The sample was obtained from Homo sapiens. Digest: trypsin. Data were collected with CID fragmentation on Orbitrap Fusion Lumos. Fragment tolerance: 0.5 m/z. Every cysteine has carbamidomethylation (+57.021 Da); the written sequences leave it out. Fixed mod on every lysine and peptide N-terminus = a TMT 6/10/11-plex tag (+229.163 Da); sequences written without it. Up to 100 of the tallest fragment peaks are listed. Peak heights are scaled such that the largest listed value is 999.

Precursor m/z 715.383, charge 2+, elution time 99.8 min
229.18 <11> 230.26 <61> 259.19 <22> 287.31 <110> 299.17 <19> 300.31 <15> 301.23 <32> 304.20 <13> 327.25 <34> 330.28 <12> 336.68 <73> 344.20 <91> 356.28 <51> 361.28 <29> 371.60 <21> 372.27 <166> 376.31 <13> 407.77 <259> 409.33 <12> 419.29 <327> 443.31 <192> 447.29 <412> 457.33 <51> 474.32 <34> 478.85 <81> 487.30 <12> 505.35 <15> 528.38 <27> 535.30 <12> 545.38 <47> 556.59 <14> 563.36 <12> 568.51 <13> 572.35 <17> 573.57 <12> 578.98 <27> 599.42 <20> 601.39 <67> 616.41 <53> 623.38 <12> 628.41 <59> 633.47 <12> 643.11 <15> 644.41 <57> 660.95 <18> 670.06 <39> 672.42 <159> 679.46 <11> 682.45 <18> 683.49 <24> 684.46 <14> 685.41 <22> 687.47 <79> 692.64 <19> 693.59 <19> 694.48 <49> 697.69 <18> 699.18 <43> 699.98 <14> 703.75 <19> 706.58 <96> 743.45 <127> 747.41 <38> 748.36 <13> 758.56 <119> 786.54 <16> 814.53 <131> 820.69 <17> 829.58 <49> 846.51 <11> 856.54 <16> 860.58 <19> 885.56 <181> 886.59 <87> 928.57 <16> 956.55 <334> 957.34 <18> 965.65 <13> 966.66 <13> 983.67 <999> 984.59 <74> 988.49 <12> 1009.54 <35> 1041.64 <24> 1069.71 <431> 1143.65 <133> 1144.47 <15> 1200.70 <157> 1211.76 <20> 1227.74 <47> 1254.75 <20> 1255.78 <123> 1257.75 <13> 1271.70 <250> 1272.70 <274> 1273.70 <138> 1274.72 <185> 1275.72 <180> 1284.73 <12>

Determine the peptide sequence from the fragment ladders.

Precursor at m/z 715.383 and 2+, hence neutral mass 1428.751 Da.

y ions, from the C-terminus, starting at water plus a proton (19.018):
y2 361.28: +342.26 = perhaps R + W (order unknown)
y3 474.32: +113.04 = L/I
y4 545.38: +71.06 = A
y5 616.41: +71.03 = A
y6 687.47: +71.06 = A
y7 758.56: +71.09 = A
y8 829.58: +71.02 = A
y9 886.59: +57.01 = G
y10 983.67: +97.08 = P
y11 1143.65: +159.98 = C(+57.02)
How far from the last y ion to MH+? 286.11 = G with the terminal +229.16

b ladder from the N-terminus, baseline proton = 1.007:
b1 287.31: +286.30 = G with the terminal +229.16
b2 447.29: +159.98 = C(+57.02)
b4 601.39: +154.10 = perhaps G + P (order unknown)
b5 672.42: +71.03 = A
b6 743.45: +71.03 = A
b7 814.53: +71.08 = A
b8 885.56: +71.03 = A
b9 956.55: +70.99 = A
b10 1069.71: +113.16 = L/I
b11 1255.78: +186.07 = W
The whole peptide (MH+ - H2O) lies 155.97 above the last b ion, matching R

GCPGAAAAALWR is the matched peptide, and its calculated mass is 1428.750 Da. The masses do not tell L from I, so that choice is not read from the ladders.

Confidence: 99%
Matched peaks:
y_2 +WR: 361.28
y_3 +L: 474.32
y_4 +A: 545.38
y_5 +A: 616.41
y_6 +A: 687.47
y_7 +A: 758.56
y_8 +A: 829.58
y_9 +G: 886.59
y_10 +P: 983.67
y_11 +C: 1143.65
b_1 +G: 287.31
b_2 +C: 447.29
b_4 +PG: 601.39
b_5 +A: 672.42
b_6 +A: 743.45
b_7 +A: 814.53
b_8 +A: 885.56
b_9 +A: 956.55
b_10 +L: 1069.71
b_11 +W: 1255.78
y_3-NH3: 457.33
y_4-NH3: 528.38
a_1: 259.19
a_2: 419.29
a_5: 644.41
a_10: 1041.64
a_11: 1227.74
y_2-NH3 or y_6++: 344.20
parent-H2O++: 706.58
y_10 M+1: 984.59
y_11 M+1: 1144.47